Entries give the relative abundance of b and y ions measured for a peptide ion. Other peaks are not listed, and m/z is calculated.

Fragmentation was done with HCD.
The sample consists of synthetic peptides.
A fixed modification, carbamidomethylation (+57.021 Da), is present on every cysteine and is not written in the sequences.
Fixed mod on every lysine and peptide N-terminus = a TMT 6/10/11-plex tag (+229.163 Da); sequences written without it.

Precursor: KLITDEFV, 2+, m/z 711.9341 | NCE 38
118.086  200 y1
265.155  700 y2
457.826  700 b4^2
515.339  9999 b5^2
579.860  5000 b6^2
587.428  700 b1
653.395  900 b7^2
700.512  500 b2
813.596  400 b3
914.644  100 b4
1029.671  700 b5
1158.714  400 b6

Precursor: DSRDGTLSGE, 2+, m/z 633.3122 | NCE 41
148.060  4799 y1
205.082  3899 y2
292.114  1500 y3
345.197  5497 b1
380.693  1000 b5^2
431.217  2300 b6^2
487.759  1300 b7^2
531.275  2099 b8^2
559.786  2099 b9^2
834.395  900 y8
861.426  1100 b6
921.427  9999 y9

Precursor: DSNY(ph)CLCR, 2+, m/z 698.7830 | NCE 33
175.119  7997 y1
335.150  2900 y2
345.197  9999 b1
432.229  1400 b2
448.234  900 y3
546.272  1899 b3
608.264  800 y4
789.302  2500 b4
851.294  700 y5
949.332  3000 b5
965.337  900 y6
1052.369  5898 y7
1062.417  3601 b6
1222.447  2300 b7

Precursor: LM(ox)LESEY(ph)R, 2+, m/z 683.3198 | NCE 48
175.119  8700 y1
343.254  6899 b1
418.149  9999 y2
490.290  1200 b2
547.191  1300 y3
603.374  300 b3
634.223  3501 y4
732.416  200 b4
763.266  400 y5
876.350  900 y6

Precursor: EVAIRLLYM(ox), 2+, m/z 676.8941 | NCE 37
166.053  3610 y1
329.117  2500 y2
359.213  7084 b1
399.755  6943 b5^2
456.297  2778 b6^2
458.281  3332 b2
512.839  7636 b7^2
529.318  8749 b3
594.371  9999 b8^2
642.402  4582 b4
798.503  417 b5
824.470  417 y6
911.588  555 b6
994.575  1805 y8
1024.672  972 b7

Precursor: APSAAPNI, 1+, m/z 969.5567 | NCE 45
246.145  1000 y2
301.207  9999 b1
343.198  3501 y3
398.260  800 b2
414.235  400 y4
485.292  4499 b3
556.329  8398 b4
627.366  3200 b5
669.357  200 y7

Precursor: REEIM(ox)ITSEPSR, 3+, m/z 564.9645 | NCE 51
175.119  7299 y1
180.106  200 y3^2
193.639  2500 b1^2
258.161  1999 b2^2
262.151  800 y2
322.682  9999 b3^2
359.204  8398 y3
379.224  2099 b4^2
386.271  900 b1
452.742  1100 b5^2
488.246  1000 y4
515.314  800 b2
575.278  3200 y5
644.357  3100 b3
676.326  2400 y6
757.441  1300 b4
789.410  900 y7

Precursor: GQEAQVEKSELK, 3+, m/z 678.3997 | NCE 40
287.192  4099 b1
376.276  9799 y1
415.250  4599 b2
489.360  5898 y2
531.850  3701 y5^2
544.293  8798 b3
596.371  2099 y6^2
615.330  7099 b4
618.402  2800 y3
645.905  1400 y7^2
664.882  1999 b8^2
705.434  7402 y4
708.398  1400 b9^2
709.935  1300 y8^2
743.389  9999 b5
745.453  2800 y9^2
772.920  4099 b10^2
809.974  1600 y10^2
829.462  1899 b11^2
842.457  5000 b6
874.004  800 y11^2
971.500  5200 b7
1062.692  1500 y5
1191.735  1800 y6
1290.803  900 y7
1418.862  500 y8

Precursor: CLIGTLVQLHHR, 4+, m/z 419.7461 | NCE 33
175.119  2199 y1
225.122  200 y3^2
281.664  200 y4^2
312.178  2600 y2
345.693  600 y5^2
390.201  9999 b1
395.228  1800 y6^2
449.237  2300 y3
451.770  1100 y7^2
502.293  700 y8^2
503.285  8700 b2
530.804  2300 y9^2
562.321  1999 y4
587.346  100 y10^2
616.369  600 b3
690.379  3501 y5
789.448  1899 y6
902.532  400 y7

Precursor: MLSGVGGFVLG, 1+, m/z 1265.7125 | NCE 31
361.211  3401 b1
474.295  4199 b2
561.327  3300 b3
618.348  6000 b4
717.417  8100 b5
774.438  3601 b6
831.460  5000 b7
978.528  9999 b8
1077.596  8598 b9
1190.681  3000 b10

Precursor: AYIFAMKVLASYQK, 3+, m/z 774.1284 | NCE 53
301.207  9999 b1
376.276  3899 y1
464.271  9301 b2
504.334  1000 y2
577.355  4699 b3
642.383  600 b7^2
667.398  500 y3
724.423  3501 b4
754.430  700 y4
795.460  2400 b5
825.467  500 y5
926.501  600 b6
938.551  400 y6

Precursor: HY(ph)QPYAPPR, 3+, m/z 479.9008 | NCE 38
175.119  3300 y1
184.118  500 b1^2
185.116  700 y3^2
272.172  1400 y2
305.633  2099 b2^2
350.692  1100 y6^2
367.229  7997 b1
369.224  7299 y3
369.662  9999 b3^2
418.189  600 b4^2
440.262  8998 y4
499.720  200 b5^2
603.325  4899 y5
610.259  4699 b2
700.378  6699 y6
738.317  5097 b3
998.433  100 b5

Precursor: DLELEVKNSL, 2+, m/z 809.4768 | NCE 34
219.134  200 y2
345.197  9999 b1
458.281  3601 b2
587.324  7997 b3
643.392  5698 b7^2
690.435  4399 y4
700.408  9398 b4
743.930  3899 b9^2
789.503  3899 y5
829.450  7402 b5
918.546  2600 y6
928.519  3401 b6
1031.630  2600 y7
1160.672  1800 y8
1273.756  1899 y9

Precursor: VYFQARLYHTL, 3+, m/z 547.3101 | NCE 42
132.102  1400 y1
233.150  2099 y2
329.239  3300 b1
370.208  300 y3
492.302  4599 b2
497.787  9999 b6^2
554.329  4199 b7^2
635.861  6601 b8^2
639.370  1800 b3
704.390  800 b9^2
767.429  1200 b4
838.466  900 b5
873.494  100 y7
1107.651  200 b7
1270.715  200 b8
1311.684  100 y10